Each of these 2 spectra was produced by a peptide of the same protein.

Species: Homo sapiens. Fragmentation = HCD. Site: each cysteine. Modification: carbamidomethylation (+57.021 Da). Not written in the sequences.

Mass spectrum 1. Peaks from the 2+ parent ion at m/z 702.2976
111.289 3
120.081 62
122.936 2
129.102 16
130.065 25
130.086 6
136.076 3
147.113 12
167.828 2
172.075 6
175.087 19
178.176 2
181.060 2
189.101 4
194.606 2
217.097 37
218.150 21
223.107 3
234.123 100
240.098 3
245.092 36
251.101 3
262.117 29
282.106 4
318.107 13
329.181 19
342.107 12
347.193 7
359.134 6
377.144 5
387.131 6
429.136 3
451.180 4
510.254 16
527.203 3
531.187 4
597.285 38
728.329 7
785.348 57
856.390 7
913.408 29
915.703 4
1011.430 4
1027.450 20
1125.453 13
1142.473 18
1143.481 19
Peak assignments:
mz,ion
147.113,y1+ +K
218.150,y2+ +A
347.193,y3+ +E
510.254,y4+ +Y
597.285,y5+ +S
728.329,y6+ +M
785.348,y7+ +G
856.390,y8+ +A
913.408,y9+ +G
1027.450,y10+ +N
1142.473,y11+ +D
262.117,b2+ +NF
377.144,b3+ +D
129.102,y1-H2O+
130.086,y1-NH3+
329.181,y3-H2O+
1125.453,y11-NH3+
245.092,b2-NH3+
359.134,b3-H2O+
531.187,b5-NH3+
234.123,a2+
223.107,internal SY-CO
251.101,internal SY
451.180,internal SYEA
120.081,imm. F
136.076,imm. Y
1143.481,y11+ M+1
Potential peptides:
1. NFDNGAGMSYEAK, probability 99%

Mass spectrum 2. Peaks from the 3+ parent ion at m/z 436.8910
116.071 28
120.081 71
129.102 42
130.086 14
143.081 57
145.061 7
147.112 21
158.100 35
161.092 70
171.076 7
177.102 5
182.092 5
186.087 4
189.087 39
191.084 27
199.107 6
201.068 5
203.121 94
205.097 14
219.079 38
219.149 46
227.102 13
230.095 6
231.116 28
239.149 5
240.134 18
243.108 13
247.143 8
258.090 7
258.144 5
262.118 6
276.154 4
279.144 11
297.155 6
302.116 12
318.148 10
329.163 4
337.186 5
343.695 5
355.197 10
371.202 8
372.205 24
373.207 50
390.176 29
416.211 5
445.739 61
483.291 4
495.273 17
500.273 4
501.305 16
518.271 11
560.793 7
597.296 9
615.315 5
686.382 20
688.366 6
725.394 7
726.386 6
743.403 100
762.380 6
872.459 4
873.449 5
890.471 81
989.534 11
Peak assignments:
mz,ion
147.112,y1+ +K
276.154,y2+ +E
373.207,y3+ +P
501.305,y4+ +K
686.382,y6+ +GQ
343.695,y6++
743.403,y7+ +G
372.205,y7++
890.471,y8+ +F
445.739,y8++
989.534,y9+ +V
495.273,y9++
560.793,y10++ +M
189.087,b2+ +TS
129.102,y1-H2O+
130.086,y1-NH3+
258.144,y2-H2O+
355.197,y3-H2O+
483.291,y4-H2O+
725.394,y7-H2O+
872.459,y8-H2O+
873.449,y8-NH3+
171.076,b2-H2O+
302.116,b3-H2O+
161.092,a2+
177.102,internal FG-CO
186.087,internal GQ
191.084,internal SM-CO
199.107,internal PE-CO
201.068,internal SM-H2O
203.121,internal MV-CO
205.097,internal FG
219.079,internal SM
219.149,internal VF-CO
227.102,internal PE
231.116,internal MV
243.108,internal GGQ
247.143,internal VF
262.118,internal FGG
318.148,internal SMV
371.202,internal GGQK
390.176,internal FGGQ
120.081,imm. F
Potential peptides:
1. TSMVFGGQKPEK, probability 99%

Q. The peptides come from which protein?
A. Trans-1,2-dihydrobenzene-1,2-diol dehydrogenase (DHDH, Q9UQ10).

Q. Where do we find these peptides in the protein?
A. TSMVFGGQKPEK (185-196), NFDNGAGMSYEAK (278-290).

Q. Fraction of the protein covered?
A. 25 out of 334 residues (7%).